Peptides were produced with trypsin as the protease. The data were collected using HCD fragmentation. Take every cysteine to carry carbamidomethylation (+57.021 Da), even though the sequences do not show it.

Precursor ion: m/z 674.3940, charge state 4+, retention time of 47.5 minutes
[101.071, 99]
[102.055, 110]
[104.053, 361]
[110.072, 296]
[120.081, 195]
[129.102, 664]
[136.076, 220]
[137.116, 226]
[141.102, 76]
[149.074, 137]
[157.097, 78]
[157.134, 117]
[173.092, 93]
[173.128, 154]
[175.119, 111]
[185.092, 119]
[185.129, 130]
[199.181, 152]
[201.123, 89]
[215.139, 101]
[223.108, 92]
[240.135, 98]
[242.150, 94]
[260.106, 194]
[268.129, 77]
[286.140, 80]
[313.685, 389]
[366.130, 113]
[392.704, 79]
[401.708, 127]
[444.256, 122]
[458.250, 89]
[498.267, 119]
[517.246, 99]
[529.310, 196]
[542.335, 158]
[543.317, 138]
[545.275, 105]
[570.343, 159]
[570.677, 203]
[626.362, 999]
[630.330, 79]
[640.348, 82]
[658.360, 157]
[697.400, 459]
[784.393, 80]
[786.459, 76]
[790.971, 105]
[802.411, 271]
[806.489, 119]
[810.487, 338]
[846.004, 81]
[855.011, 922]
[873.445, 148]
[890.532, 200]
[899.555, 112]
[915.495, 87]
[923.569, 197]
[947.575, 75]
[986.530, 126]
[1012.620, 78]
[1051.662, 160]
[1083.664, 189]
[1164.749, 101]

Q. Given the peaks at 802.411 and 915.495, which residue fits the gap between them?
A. Subtraction gives 113.084, which matches the residue mass of leucine or isoleucine (L/I) (113.084).

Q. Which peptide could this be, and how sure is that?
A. MQKEITALAPSTMKIKIIAPPERK (confidence 0.99)

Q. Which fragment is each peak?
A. 101.071 (Q immonium) | 102.055 (E immonium) | 104.053 (M immonium) | 129.102 (y1-H2O) | 157.097 (internal PS-CO) | 157.134 (internal AL-CO) | 173.092 (internal TA) | 185.092 (internal PS) | 185.129 (internal AL) | 215.139 (internal IT) | 260.106 (b2) | 268.129 (internal PST-H2O) | 286.140 (internal PST) | 313.685 (y5^2+) | 392.704 (b7-H2O^2+) | 401.708 (b7^2+) | 458.250 (b8^2+) | 517.246 (b4) | 529.310 (y4) | 545.275 (internal PSTMK) | 570.343 (y15^3+) | 570.677 (y15^3+ M+1) | 626.362 (y5) | 630.330 (b5) | 658.360 (internal PSTMKI) | 697.400 (y6) | 784.393 (b7-H2O) | 802.411 (b7) | 806.489 (y14^2+) | 810.487 (y7) | 846.004 (y15-H2O^2+) | 855.011 (y15^2+) | 890.532 (y16^2+) | 915.495 (b8) | 923.569 (y8) | 986.530 (b9) | 1051.662 (y9) | 1164.749 (y10)